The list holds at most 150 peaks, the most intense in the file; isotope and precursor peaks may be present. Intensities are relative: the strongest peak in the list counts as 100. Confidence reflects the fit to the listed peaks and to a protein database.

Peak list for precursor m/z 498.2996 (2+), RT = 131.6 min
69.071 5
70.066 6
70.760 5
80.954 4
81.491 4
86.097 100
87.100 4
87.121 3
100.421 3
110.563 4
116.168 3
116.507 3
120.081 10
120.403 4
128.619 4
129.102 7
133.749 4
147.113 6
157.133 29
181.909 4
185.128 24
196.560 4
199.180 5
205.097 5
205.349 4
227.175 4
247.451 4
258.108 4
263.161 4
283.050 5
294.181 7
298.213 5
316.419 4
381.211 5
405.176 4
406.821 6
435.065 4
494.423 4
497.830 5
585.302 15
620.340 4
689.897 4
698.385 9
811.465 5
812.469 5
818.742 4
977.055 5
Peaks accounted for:
y1 147.11
y2 294.18
y3 381.21
y5 585.30
y6 698.39
y7 811.47
b2 185.13
b3 298.21
y1-H2O 129.10
a2 157.13
internal LL-CO 199.18
internal GF 205.10
internal LL 227.18
immonium L/I 86.10
immonium F 120.08
immonium L/I isotope 87.10
Candidate sequences: {"IALLGFSFK": "very high, 99%"}
Modifications: none
Precursor error: -0.5 ppm
Intensity explained: 64%
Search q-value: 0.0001
Stretches of unproven order: I1-A2, G5-F6

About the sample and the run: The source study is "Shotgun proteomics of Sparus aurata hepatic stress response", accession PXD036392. Species of origin: Sparus aurata. Digestion was done with trypsin. Mass spectrometer used: Q Exactive.